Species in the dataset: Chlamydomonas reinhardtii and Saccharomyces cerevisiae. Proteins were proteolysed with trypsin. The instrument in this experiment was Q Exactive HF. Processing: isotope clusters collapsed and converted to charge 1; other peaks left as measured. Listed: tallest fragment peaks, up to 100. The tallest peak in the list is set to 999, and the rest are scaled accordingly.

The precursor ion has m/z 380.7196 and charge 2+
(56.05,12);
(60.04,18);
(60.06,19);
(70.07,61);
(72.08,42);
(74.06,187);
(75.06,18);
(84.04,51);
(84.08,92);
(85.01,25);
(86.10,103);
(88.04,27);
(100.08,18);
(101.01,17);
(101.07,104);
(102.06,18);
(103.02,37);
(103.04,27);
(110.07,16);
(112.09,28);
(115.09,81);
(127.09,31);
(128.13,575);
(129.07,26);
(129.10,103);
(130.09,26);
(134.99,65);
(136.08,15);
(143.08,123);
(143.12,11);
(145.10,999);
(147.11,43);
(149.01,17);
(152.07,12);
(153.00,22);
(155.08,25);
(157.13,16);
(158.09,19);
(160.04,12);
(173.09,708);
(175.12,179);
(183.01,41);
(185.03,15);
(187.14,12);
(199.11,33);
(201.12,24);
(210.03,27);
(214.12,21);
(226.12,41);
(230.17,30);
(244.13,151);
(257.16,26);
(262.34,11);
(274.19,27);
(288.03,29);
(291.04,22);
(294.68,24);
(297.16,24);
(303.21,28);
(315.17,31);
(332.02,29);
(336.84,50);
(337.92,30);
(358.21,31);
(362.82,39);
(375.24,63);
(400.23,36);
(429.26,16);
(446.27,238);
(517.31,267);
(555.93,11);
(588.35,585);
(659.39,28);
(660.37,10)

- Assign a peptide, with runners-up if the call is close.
  TAAAATVR
Match confidence: 99%

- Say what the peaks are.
  72.08 -> imm. V, 74.06 -> a1, 112.09 -> imm. R-NH3, 115.09 -> internal-AA-CO, 143.08 -> internal-AA, 145.10 -> a2, 155.08 -> b2-H2O, 158.09 -> y1-NH3, 173.09 -> b2, 175.12 -> y1, 201.12 -> internal-TV, 214.12 -> internal-AAA, 226.12 -> b3-H2O, 244.13 -> b3, 257.16 -> y2-NH3, 274.19 -> y2, 294.68 -> y6^2, 297.16 -> b4-H2O, 315.17 -> b4, 358.21 -> y3-NH3, 375.24 -> y3, 446.27 -> y4, 517.31 -> y5, 588.35 -> y6, 659.39 -> y7

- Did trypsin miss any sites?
  Zero.

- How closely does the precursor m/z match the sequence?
  theoretical_mz=380.7192; error=+1.0 ppm.

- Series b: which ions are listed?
  b2, b3 and b4.

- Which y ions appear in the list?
  y1, y2, y3, y4, y5, y6 and y7.